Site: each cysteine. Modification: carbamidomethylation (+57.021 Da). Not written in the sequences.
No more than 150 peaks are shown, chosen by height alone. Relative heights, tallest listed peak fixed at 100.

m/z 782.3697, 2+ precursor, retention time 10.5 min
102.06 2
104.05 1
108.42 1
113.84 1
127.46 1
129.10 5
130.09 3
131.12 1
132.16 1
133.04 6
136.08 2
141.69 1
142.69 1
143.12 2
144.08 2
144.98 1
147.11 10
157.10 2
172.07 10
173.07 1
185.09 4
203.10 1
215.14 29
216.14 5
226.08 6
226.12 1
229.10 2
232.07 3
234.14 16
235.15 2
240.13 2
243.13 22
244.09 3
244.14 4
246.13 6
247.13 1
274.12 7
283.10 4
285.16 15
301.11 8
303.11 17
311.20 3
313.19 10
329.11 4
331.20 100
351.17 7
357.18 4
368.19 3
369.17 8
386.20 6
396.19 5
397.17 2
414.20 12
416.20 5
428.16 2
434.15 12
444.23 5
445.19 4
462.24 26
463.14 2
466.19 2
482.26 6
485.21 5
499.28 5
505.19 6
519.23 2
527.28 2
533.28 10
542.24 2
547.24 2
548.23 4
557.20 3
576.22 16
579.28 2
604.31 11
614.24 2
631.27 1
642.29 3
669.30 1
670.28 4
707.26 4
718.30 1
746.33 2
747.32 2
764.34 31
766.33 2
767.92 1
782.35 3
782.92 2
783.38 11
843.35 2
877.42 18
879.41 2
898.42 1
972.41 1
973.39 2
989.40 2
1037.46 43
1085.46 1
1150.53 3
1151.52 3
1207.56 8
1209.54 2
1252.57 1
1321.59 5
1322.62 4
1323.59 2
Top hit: IENGLCICAAMPSK
How sure: 99%
Also possible: none close
PTMs: only the fixed ones | Elemental formula: C64H110N18O21S3 | Precursor mass error: -0.4 ppm | Bond coverage: 12 of 13 | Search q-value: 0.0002 | Neutral mass: 1562.725 Da | Order taken from the database: I1-E2
Interpreted peaks: 102.06: imm. E; 104.05: imm. M; 129.10: y1-H2O; 130.09: y1-NH3; 133.04: imm. C(cam); 144.08: internal NG-CO; 147.11: y1; 157.10: internal PS-CO; 172.07: internal NG; 173.07: internal NG isotope; 185.09: internal PS; 215.14: a2; 226.08: internal EN-H2O; 229.10: internal MP; 232.07: internal CA; 234.14: y2; 235.15: y2 isotope; 243.13: b2; 244.09: internal EN; 244.14: b2 isotope; 246.13: internal LC-CO; 247.13: internal LC-CO isotope; 274.12: internal LC; 283.10: internal ENG-H2O; 285.16: internal NGL; 301.11: internal ENG; 303.11: internal CAA; 313.19: y3-H2O; 331.20: y3; 357.18: b3; 386.20: a4; 396.19: b4-H2O; 397.17: b4-NH3; 414.20: b4; 416.20: internal ICAA; 434.15: internal CIC; 444.23: y4-H2O; 445.19: internal NGLC; 462.24: y4; 499.28: a5; 505.19: internal CICA; 519.23: y9 2+; 527.28: b5; 533.28: y5; 547.24: internal LCIC; 604.31: y6; 669.30: b6-H2O; 670.28: b6-NH3; 746.33: y7-H2O; 747.32: y7-NH3; 764.34: y7; 877.42: y8; 1037.46: y9; 1085.46: b10-NH3; 1150.53: y10; 1207.56: y11; 1321.59: y12

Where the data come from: Recorded for this sample: material: cells. The protein sample was treated with trypsin for digestion. Source instrument: Orbitrap Fusion Lumos.